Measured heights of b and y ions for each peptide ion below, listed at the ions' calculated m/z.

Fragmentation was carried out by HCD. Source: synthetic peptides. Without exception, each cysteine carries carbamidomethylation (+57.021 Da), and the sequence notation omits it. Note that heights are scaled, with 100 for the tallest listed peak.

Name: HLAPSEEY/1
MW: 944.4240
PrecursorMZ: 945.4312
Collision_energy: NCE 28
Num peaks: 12
182.0812 3 y1
251.1503 49 b2
311.1237 3 y2
322.1874 56 b3
440.1664 3 y3
506.2722 3 b5
527.1984 3 y4
624.2512 100 y5
635.3148 13 b6
695.2883 77 y6
764.3574 23 b7
808.3723 3 y7

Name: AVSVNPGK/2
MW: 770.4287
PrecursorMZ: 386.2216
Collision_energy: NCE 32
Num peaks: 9
147.1128 8 y1
171.1128 21 b2
204.1343 8 y2
258.1448 2 b3
301.1870 100 y3
415.2299 23 y4
514.2984 7 y5
601.3304 62 y6
700.3988 2 y7

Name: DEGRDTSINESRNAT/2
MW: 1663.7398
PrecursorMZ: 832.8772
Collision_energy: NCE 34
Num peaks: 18
245.0768 6 b2
458.1994 9 b4
548.2787 30 y5
573.2263 15 b5
677.3213 3 y6
680.8080 12 b12^2+
710.8424 55 y13^2+
737.8295 9 b13^2+
773.3480 9 b14^2+
775.3637 100 y14^2+
791.3642 9 y7
874.3901 6 b8
904.4483 3 y8
988.4330 3 b9
991.4803 6 y9
1092.5280 9 y10
1117.4756 9 b10
1207.5549 3 y11

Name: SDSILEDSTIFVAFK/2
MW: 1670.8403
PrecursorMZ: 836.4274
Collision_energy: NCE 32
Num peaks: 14
147.1128 21 y1
203.0663 44 b2
290.0983 100 b3
294.1812 27 y2
365.2183 48 y3
403.1823 25 b4
464.2867 31 y4
611.3552 56 y5
645.3090 13 b6
825.4869 12 y7
912.5189 21 y8
1027.5459 45 y9
1156.5885 83 y10
1269.6725 92 y11